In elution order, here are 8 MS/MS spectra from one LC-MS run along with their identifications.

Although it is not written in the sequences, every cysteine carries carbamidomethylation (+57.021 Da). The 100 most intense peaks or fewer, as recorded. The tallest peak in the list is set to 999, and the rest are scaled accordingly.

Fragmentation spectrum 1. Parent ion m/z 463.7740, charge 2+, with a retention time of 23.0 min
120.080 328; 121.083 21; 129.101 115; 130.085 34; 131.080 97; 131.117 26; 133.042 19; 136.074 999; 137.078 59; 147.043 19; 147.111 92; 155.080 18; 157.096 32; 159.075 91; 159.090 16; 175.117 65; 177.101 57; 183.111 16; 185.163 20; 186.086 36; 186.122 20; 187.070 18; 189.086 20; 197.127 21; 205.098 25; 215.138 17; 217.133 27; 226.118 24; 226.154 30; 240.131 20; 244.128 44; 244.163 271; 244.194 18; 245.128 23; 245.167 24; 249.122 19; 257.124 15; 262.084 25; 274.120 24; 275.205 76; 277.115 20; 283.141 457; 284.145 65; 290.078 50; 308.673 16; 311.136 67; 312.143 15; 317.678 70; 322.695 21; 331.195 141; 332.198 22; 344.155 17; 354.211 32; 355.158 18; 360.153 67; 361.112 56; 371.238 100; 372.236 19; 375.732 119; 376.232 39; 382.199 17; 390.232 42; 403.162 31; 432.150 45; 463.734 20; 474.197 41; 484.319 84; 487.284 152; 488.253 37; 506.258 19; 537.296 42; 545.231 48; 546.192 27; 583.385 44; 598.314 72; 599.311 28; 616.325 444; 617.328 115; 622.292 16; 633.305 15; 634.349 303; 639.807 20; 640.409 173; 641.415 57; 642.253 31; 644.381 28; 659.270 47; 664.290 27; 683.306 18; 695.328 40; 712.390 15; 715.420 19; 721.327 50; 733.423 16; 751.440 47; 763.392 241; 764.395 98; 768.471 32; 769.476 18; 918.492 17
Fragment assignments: 131.080 = a2 | 159.075 = b2 | 175.117 = y1 | 344.155 = b4 | 354.211 = y3-NH3 | 371.238 = y3 | 484.319 = y4 | 583.385 = y5 | 640.409 = y6 | 641.415 = y6+i | 751.440 = y7-NH3 | 768.471 = y7 | 769.476 = y7+i
Top candidate: SAQGVLPVR
Probability: 0.90
Elemental formula: C40H71N13O12
Intensity explained: 12%

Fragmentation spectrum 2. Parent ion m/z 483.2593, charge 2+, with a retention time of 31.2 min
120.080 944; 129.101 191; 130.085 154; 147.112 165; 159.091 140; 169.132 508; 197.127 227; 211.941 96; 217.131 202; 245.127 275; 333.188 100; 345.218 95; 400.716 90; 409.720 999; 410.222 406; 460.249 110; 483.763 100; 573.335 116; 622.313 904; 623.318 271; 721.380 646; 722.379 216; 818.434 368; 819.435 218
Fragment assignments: 120.080 = immonium F | 129.101 = y1-H2O | 130.085 = y1-NH3 | 147.112 = y1 | 159.091 = immonium W | 169.132 = internal-PV-CO | 197.127 = internal-PV | 217.131 = a2 | 245.127 = b2 | 333.188 = y2 | 400.716 = y7-H2O²⁺ | 409.720 = y7²⁺ | 410.222 = y7²⁺+i | 622.313 = y5 | 623.318 = y5+i | 721.380 = y6 | 722.379 = y6+i | 818.434 = y7 | 819.435 = y7+i
Top candidate: FPVTSTWK
Probability: 0.99
Elemental formula: C47H68N10O12
Intensity explained: 93%

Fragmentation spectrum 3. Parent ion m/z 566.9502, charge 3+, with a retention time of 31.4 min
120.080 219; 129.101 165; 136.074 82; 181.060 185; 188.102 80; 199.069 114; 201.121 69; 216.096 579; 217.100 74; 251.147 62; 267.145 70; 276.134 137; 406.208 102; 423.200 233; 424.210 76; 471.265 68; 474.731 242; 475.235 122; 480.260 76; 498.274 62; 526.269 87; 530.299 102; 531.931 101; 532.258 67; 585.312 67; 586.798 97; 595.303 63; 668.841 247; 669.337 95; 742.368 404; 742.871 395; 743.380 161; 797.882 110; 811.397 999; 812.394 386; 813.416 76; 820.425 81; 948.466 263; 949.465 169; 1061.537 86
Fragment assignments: 120.080 = immonium F | 188.102 = a2 | 199.069 = b2-NH3 | 216.096 = b2 | 217.100 = b2+i | 251.147 = internal-IH | 276.134 = internal-QF | 406.208 = y7²⁺ | 423.200 = internal-QFF | 471.265 = y4 | 474.731 = y8²⁺ | 475.235 = y8²⁺+i | 585.312 = y5 | 586.798 = y10-NH3²⁺ | 595.303 = y10²⁺ | 668.841 = y11²⁺ | 669.337 = y11²⁺+i | 742.368 = y12²⁺ | 742.871 = y12²⁺+i | 797.882 = y13-NH3²⁺ | 811.397 = y7 | 812.394 = y7+i | 948.466 = y8 | 949.465 = y8+i | 1061.537 = y9
Top candidate: SQFFQIHPENPQAR
Probability: 0.99
Elemental formula: C76H111N23O22
Intensity explained: 79%

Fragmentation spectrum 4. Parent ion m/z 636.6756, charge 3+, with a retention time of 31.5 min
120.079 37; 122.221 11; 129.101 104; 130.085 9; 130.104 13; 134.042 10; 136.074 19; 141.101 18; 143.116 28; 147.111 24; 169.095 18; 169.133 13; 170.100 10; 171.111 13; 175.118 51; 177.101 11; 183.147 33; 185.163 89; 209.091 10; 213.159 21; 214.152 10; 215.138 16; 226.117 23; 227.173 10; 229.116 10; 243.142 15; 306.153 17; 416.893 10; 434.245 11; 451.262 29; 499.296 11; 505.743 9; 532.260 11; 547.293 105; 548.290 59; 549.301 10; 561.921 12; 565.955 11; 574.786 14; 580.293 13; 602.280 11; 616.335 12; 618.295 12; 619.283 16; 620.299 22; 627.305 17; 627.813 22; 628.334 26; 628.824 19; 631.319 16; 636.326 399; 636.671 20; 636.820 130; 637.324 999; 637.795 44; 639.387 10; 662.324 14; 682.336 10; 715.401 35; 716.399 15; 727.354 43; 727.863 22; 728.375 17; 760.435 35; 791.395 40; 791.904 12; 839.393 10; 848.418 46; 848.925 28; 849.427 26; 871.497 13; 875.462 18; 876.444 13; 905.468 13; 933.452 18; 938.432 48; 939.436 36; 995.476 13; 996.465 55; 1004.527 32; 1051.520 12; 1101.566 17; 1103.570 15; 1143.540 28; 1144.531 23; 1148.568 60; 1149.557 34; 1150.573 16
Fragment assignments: 120.079 = immonium F | 175.118 = y1 | 185.163 = a2 | 213.159 = b2 | 306.153 = internal-PAH | 547.293 = y4 | 565.955 = y14³⁺ | 574.786 = y9²⁺ | 602.280 = internal-PLFED | 636.671 = prec³⁺ | 662.324 = y5 | 727.354 = y12²⁺ | 760.435 = b7 | 791.395 = y13²⁺ | 791.904 = y13²⁺+i | 848.418 = y14²⁺ | 848.925 = y14²⁺+i | 849.427 = y14²⁺+2i | 938.432 = y7 | 939.436 = y7+i | 1051.520 = y8 | 1148.568 = y9
Top candidate: VINKPAHPLFEDPQFR
Probability: 0.99
Elemental formula: C89H134N24O23
Intensity explained: 22%

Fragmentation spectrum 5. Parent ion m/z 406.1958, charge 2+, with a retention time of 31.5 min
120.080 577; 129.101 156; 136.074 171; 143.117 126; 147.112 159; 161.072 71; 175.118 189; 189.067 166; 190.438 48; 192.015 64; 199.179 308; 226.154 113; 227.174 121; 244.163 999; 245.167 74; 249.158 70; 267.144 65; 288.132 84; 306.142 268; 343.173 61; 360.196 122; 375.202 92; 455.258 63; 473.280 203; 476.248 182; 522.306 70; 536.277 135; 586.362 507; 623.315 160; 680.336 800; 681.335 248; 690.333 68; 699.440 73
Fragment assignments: 120.080 = immonium F | 129.101 = y1-H2O | 147.112 = y1 | 161.072 = a2 | 189.067 = b2 | 226.154 = y2-H2O | 244.163 = y2 | 245.167 = y2+i | 288.132 = internal-GFT-H2O | 306.142 = internal-GFT | 375.202 = y3 | 476.248 = y4 | 623.315 = y5 | 680.336 = y6 | 681.335 = y6+i
Top candidate: MGFTMPK
Probability: 0.99
Elemental formula: C36H58N8O9S2
Intensity explained: 63%

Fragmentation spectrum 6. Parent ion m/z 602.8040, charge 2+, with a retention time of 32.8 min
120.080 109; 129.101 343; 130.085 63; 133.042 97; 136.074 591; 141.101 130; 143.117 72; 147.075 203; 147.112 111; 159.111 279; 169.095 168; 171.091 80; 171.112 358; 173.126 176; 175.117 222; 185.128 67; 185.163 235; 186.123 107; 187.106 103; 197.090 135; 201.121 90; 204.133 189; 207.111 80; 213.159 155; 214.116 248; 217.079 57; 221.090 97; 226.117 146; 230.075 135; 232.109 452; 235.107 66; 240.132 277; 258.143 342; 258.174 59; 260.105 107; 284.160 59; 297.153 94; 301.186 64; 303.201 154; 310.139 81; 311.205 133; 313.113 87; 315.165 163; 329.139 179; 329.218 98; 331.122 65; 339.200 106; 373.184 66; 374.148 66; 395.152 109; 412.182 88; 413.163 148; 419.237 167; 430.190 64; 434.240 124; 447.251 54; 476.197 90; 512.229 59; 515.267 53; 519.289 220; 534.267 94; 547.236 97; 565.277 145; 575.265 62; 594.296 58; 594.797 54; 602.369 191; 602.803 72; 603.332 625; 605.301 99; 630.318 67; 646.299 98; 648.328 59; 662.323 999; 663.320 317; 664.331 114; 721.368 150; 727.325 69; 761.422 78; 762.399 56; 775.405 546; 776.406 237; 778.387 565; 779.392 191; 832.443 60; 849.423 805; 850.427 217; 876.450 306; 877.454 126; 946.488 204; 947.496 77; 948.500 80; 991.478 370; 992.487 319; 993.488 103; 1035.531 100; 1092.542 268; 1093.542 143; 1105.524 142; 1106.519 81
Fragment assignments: 175.117 = y1 | 186.123 = a2 | 197.090 = b2-NH3 | 214.116 = b2 | 313.113 = internal-NDT-H2O | 329.139 = b3 | 331.122 = internal-NDT | 412.182 = b4-H2O | 413.163 = b4-NH3 | 419.237 = y3 | 430.190 = b4 | 534.267 = y4 | 605.301 = y5 | 662.323 = y6 | 663.320 = y6+i | 775.405 = y7 | 776.406 = y7+i | 876.450 = y8 | 877.454 = y8+i | 991.478 = y9 | 992.487 = y9+i | 993.488 = y9+2i | 1105.524 = y10 | 1106.519 = y10+i
Top candidate: VNDTLGADIMR
Probability: 0.99
Elemental formula: C49H85N15O18S
Intensity explained: 31%

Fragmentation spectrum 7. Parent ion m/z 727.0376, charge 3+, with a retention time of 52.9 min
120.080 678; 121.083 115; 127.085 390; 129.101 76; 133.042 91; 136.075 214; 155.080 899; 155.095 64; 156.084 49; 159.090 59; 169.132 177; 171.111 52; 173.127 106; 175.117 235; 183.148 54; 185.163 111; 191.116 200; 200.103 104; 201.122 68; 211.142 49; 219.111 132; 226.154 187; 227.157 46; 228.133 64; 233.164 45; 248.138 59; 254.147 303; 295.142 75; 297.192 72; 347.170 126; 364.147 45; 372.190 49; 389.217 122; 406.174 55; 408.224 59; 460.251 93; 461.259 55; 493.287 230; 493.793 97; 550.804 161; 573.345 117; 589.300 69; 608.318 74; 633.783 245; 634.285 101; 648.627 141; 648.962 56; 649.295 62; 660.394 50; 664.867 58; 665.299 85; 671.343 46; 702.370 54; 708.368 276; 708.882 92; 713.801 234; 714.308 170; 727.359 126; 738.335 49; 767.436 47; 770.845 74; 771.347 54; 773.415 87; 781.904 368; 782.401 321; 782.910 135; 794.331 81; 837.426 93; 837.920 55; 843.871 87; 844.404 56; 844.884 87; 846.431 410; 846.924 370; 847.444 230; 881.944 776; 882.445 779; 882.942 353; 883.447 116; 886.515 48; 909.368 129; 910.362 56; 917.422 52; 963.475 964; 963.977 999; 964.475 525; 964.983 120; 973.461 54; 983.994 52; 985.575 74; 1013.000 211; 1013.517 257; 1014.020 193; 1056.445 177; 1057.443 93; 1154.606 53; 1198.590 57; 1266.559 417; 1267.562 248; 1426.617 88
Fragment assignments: 120.080 = immonium F | 121.083 = immonium F+i | 127.085 = a2 | 136.075 = immonium Y | 155.080 = b2 | 156.084 = b2+i | 173.127 = internal-SI-CO | 175.117 = y1 | 201.122 = internal-SI | 226.154 = a3 | 227.157 = a3+i | 254.147 = b3 | 364.147 = internal-YAE | 550.804 = y9²⁺ | 608.318 = y10²⁺ | 664.867 = y11²⁺ | 708.368 = y12²⁺ | 781.904 = y13²⁺ | 782.401 = y13²⁺+i | 782.910 = y13²⁺+2i | 837.426 = y14-H2O²⁺ | 846.431 = y14²⁺ | 881.944 = y15²⁺ | 882.445 = y15²⁺+i | 882.942 = y15²⁺+2i | 883.447 = y15²⁺+3i | 963.475 = y16²⁺ | 963.977 = y16²⁺+i | 964.475 = y16²⁺+2i | 964.983 = y16²⁺+3i | 1013.000 = y17²⁺ | 1198.590 = y10-NH3
Top candidate: GPVYAEFSIDEALLDEVRR
Probability: 0.99
Elemental formula: C97H151N25O32
Intensity explained: 58%
Likely co-fragmented peptide: FAQFFLCPLFDESCKDR, 3+, precursor 727.34. Ions: 219.111 = b2 | 347.170 = b3 | 665.299 = y5 | 909.368 = y7 | 1266.559 = y10

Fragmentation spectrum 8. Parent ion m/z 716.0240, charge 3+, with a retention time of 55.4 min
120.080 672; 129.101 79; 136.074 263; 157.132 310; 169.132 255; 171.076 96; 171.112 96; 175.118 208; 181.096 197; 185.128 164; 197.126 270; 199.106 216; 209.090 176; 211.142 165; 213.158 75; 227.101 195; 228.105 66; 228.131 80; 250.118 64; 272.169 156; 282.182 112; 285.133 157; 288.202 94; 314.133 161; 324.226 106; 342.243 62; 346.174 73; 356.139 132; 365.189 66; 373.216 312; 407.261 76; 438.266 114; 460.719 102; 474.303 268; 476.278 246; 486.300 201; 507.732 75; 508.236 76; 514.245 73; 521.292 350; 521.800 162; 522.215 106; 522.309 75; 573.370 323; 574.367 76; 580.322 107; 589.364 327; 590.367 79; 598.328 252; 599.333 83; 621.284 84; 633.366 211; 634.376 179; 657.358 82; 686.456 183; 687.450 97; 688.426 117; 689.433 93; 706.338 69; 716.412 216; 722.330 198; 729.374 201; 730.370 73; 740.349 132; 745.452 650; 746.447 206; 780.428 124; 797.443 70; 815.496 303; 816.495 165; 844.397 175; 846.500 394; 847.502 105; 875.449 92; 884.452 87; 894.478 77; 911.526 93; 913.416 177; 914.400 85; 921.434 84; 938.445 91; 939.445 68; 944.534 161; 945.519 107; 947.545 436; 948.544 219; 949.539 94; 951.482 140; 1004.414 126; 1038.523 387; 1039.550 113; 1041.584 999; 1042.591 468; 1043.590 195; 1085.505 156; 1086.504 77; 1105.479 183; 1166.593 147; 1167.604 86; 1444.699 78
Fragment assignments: 120.080 = immonium F | 175.118 = y1 | 285.133 = b2 | 288.202 = y2 | 365.189 = b6²⁺ | 474.303 = y4 | 521.292 = y9²⁺ | 573.370 = y5 | 580.322 = b5-H2O | 598.328 = b5 | 599.333 = b5+i | 686.456 = y6 | 729.374 = b6 | 815.496 = y7 | 816.495 = y7+i | 844.397 = b7 | 944.534 = y8 | 1004.414 = b8 | 1041.584 = y9 | 1042.591 = y9+i | 1043.590 = y9+2i | 1105.479 = b9
Top candidate: HFLSLMDCTPEELVSVIR
Probability: 0.99
Elemental formula: C94H152N24O29S2
Intensity explained: 33%
Likely co-fragmented peptide: EPPTDVTPTFLTTGVLSTLR, 3+, precursor 715.72. Ions: 227.101 = b2 | 476.278 = y4 | 589.364 = y5 | 688.426 = y6 | 745.452 = y7 | 846.500 = y8 | 938.445 = b9 | 947.545 = y9 | 1085.505 = b10

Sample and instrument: Digest: trypsin. Spectra were acquired by HCD fragmentation; the instrument was Orbitrap Exploris 480.